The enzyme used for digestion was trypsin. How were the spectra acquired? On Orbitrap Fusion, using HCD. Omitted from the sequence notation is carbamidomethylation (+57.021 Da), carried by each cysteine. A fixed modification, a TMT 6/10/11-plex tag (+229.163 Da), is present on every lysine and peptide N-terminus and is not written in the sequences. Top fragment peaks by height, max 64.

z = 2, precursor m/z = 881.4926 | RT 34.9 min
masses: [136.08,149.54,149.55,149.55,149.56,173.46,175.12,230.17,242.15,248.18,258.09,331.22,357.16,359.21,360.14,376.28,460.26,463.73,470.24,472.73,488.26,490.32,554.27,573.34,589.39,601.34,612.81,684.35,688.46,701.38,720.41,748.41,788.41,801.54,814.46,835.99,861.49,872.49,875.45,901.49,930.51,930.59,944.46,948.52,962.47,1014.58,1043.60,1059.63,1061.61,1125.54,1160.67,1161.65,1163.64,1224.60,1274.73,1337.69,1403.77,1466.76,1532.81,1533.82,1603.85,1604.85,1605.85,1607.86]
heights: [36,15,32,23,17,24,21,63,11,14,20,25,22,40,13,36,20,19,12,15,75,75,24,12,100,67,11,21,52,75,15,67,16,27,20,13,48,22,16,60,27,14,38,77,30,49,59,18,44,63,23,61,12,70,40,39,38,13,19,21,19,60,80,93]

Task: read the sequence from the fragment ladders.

The 2+ precursor ion, m/z 881.4926, has neutral mass 1760.971 Da.

y series from the C-terminal end, starting value H2O + H+ (19.018):
y1 175.12: +156.10 = R
y? 701.38: +526.26 = a gap that this step does not resolve
y? 814.46: +113.08 = L/I
y? 901.49: +87.03 = S
y? 1014.58: +113.09 = L/I
y? 1161.65: +147.07 = F
y? 1274.73: +113.08 = L/I
y? 1403.77: +129.04 = E
Spacing between the final y ion and MH+: 358.21 = E with the terminal +229.16

b series, N-terminal residue first, counted from a proton (1.007):
b1 359.21: +358.20 = E with the terminal +229.16
b2 488.26: +129.05 = E
b3 601.34: +113.08 = L/I
b4 748.41: +147.07 = F
b5 861.49: +113.08 = L/I
b6 948.52: +87.03 = S
b7 1061.61: +113.09 = L/I

From these steps alone: EELFLSL<gap 526.26>R. Read L as L or I.

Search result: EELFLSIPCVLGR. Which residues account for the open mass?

- PC[Carbamidomethyl]VLG: calculated 526.257, observed 526.26
Whole peptide: calculated 1760.970 Da, measured 1760.971.

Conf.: confident
Peaks accounted for: 175.12 -> y1+; 701.38 -> y6+; 814.46 -> y7+; 901.49 -> y8+; 1014.58 -> y9+; 1161.65 -> y10+; 1274.73 -> y11+; 1403.77 -> y12+; 359.21 -> b1+; 488.26 -> b2+; 601.34 -> b3+; 748.41 -> b4+; 861.49 -> b5+; 948.52 -> b6+; 1061.61 -> b7+; 684.35 -> y6-NH3+; 470.24 -> b2-H2O+; 930.51 -> b6-H2O+; 1043.60 -> b7-H2O+; 331.22 -> a1+; 460.26 -> a2+; 573.34 -> a3+; 720.41 -> a4+; 872.49 -> parent-H2O++; 258.09 -> PC internal; 357.16 -> PCV internal; 230.17 -> intact tag